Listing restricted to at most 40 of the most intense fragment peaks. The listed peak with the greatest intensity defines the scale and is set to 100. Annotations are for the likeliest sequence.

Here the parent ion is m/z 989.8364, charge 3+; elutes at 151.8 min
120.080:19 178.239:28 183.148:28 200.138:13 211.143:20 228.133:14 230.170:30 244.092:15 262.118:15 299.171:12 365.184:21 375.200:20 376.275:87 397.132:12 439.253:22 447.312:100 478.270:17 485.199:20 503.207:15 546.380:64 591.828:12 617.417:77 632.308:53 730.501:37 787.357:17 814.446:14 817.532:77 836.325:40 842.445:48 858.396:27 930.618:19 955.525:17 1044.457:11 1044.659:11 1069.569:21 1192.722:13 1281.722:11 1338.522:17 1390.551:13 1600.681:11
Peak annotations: 376.275 is y1+, 447.312 is y2+, 546.380 is y3+, 617.417 is y4+, 730.501 is y5+, 817.532 is y6+, 930.618 is y7+, 1044.659 is y8+, 244.092 is b2+, 503.207 is b5+, 1338.522 is b14+, 485.199 is b5-H2O+, 183.148 is internal-PI-CO, 200.138 is internal-NI-CO, 211.143 is internal-PI, 228.133 is internal-NI, 262.118 is internal-FN, 375.200 is internal-FNI, 439.253 is internal-DPIL, 120.080 is immonium F, 230.170 is intact tag
Ranked matches: {"QDSTAPSSTSSSSDPILDFNISLAVAK(tmt)": "probable, 90%"}
Formula: C124[13C]4H208N31[15N]O48 | Calculated mass: 2966.4923 Da | Precursor error: -1.7 ppm | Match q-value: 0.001 | Protein: Na(+)/H(+) exchange regulatory cofactor NHE-RF (SLC9A3R1, A0ABI8AF27) | Organism: Felis catus

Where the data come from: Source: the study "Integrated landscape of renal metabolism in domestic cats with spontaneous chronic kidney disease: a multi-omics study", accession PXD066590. The biological source of the sample is Felis catus. Conditions of this sample: material: kidney cortex. The peptides come from proteins digested with trypsin. Data acquired on Orbitrap Fusion Lumos.